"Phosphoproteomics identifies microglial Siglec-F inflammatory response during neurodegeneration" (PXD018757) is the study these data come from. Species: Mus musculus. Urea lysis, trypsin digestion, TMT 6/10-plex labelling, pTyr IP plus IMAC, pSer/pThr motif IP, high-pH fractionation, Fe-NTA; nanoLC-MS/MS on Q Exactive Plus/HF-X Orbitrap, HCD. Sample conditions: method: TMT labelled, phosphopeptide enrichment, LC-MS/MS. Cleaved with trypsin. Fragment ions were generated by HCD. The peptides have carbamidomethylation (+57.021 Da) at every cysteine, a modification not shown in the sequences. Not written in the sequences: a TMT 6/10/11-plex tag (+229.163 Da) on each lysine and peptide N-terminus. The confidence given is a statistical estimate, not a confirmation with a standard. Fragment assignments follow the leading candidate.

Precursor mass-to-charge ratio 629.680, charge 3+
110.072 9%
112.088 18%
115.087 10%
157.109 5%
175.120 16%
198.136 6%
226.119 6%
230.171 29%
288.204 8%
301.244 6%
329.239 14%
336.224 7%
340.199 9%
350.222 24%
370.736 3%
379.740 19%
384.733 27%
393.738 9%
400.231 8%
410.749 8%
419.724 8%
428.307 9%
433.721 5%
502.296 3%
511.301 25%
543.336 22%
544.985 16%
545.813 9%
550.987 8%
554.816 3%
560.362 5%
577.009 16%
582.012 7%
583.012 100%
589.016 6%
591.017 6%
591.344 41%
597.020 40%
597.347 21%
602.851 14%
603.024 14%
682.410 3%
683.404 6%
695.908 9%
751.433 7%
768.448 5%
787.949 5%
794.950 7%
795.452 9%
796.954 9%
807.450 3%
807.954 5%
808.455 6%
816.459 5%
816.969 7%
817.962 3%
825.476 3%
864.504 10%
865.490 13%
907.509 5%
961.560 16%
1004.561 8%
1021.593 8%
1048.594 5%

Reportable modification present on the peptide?
Yes. To be listed: phosphorylation on S5.

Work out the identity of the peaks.
175.12 y1+; 400.23 y3+; 1021.59 y9+; 511.30 y9++; 329.24 b1+; 428.31 b2+; 543.34 b3+; 350.22 b4++; 433.72 b5++; 157.11 y1-H2O+; 907.51 y8-NH3+; 1004.56 y9-NH3+; 502.30 y9-H2O++; 545.81 y10-H3PO4++; 682.41 b4-NH3+; 384.73 b5-H3PO4++; 301.24 a1+; 597.02 precursor-H3PO4+++; 112.09 imm R-NH3; 230.17 intact tag

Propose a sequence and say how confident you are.
1. VVDRS(+79.97)PPASLRPQR [almost certain, 99%]

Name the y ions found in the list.
y1, y3 and y9.

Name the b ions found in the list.
b1, b2, b3, b4 and b5.